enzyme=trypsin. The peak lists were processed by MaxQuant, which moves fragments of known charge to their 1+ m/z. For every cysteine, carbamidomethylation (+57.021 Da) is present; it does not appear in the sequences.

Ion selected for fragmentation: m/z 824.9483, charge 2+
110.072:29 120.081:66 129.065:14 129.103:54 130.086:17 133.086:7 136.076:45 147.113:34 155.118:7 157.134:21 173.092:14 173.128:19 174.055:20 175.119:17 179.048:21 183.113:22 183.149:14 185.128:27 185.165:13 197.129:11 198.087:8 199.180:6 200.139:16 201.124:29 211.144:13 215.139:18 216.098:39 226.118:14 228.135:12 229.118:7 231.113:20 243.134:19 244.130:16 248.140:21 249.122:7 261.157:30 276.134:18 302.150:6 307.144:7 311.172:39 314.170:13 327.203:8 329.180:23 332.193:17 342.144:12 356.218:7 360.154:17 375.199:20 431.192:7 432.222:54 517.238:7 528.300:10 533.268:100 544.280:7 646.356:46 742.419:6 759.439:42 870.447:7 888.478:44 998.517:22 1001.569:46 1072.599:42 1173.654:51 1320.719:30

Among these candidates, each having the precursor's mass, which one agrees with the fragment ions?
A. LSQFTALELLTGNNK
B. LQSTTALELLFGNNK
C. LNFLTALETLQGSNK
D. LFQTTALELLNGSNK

(A)
b and y ions matched to peaks: 14 for A, 6 for B, 6 for C and 2 for D.

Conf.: very strong
Peak labels: y1 +K (147.113); y2 +N (261.157); y3 +N (375.199); y4 +G (432.222); y5 +T (533.268); y6 +L (646.356); y7 +L (759.439); y8 +E (888.478); y9 +L (1001.569); y10 +A (1072.599); y11 +T (1173.654); y12 +F (1320.719); b2 +LS (201.124); b3 +Q (329.180); y1-H2O (129.103); y1-NH3 (130.086); y2-NH3 (244.130); y7-NH3 (742.419); b2-H2O (183.113); b3-H2O (311.172); a2 (173.128); int AL-CO (157.134); int TA (173.092); int AL (185.128); int LT-H2O (197.129); int SQ-H2O (198.087); int LT (215.139); int SQ (216.098); int FT-H2O (231.113); int LE (243.134); int QF-CO (248.140); int FT (249.122); int QF (276.134); int ALE (314.170); int LEL (356.218); immonium F (120.081)